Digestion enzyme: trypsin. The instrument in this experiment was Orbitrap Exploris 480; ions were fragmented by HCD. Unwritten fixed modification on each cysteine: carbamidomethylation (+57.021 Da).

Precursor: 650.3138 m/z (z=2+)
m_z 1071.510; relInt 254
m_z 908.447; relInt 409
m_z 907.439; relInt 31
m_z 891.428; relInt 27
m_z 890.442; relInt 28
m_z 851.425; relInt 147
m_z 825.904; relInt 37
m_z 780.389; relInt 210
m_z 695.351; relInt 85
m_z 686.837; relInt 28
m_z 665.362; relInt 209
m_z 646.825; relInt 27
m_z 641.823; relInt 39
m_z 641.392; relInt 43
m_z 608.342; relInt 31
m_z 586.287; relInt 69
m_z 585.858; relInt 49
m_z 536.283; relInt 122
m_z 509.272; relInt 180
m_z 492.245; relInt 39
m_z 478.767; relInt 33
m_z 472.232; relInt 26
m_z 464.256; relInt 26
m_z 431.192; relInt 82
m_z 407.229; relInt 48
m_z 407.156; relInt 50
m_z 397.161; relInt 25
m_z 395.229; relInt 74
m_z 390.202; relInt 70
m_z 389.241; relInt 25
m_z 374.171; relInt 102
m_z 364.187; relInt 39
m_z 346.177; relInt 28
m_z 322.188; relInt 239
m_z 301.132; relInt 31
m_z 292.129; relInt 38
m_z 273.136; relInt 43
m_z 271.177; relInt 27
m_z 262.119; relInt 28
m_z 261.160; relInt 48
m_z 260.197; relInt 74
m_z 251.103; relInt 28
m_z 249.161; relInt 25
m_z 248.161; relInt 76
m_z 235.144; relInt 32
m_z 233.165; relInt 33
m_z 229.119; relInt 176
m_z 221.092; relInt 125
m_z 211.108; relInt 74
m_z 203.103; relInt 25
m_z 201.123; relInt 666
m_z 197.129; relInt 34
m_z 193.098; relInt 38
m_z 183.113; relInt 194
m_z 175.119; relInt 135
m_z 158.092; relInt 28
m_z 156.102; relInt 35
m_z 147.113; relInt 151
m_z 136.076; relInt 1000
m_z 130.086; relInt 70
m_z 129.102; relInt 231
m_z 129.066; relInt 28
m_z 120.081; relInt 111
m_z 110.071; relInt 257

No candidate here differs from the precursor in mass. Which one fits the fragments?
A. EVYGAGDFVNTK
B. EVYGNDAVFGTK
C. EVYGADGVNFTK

C, namely EVYGADGVNFTK. In terms of matched b and y ions, the counts are 8 for A, 6 for B and 11 for C.

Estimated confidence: high, 99%
Assigned peaks: 120.081 imm. F; 129.066 int. GA; 129.102 y1-H2O; 130.086 y1-NH3; 136.076 imm. Y; 147.113 y1; 193.098 int. YG-CO; 201.123 a2; 211.108 b2-H2O; 221.092 int. YG; 229.119 b2; 248.161 y2; 262.119 int. NF; 292.129 int. YGA; 364.187 a3; 374.171 b3-H2O; 395.229 y3; 407.156 int. YGAD; 431.192 b4-H2O; 492.245 y4-NH3; 509.272 y4; 608.342 y5; 665.362 y6; 780.389 y7; 851.425 y8; 890.442 y9-H2O; 891.428 y9-NH3; 908.447 y9; 1071.510 y10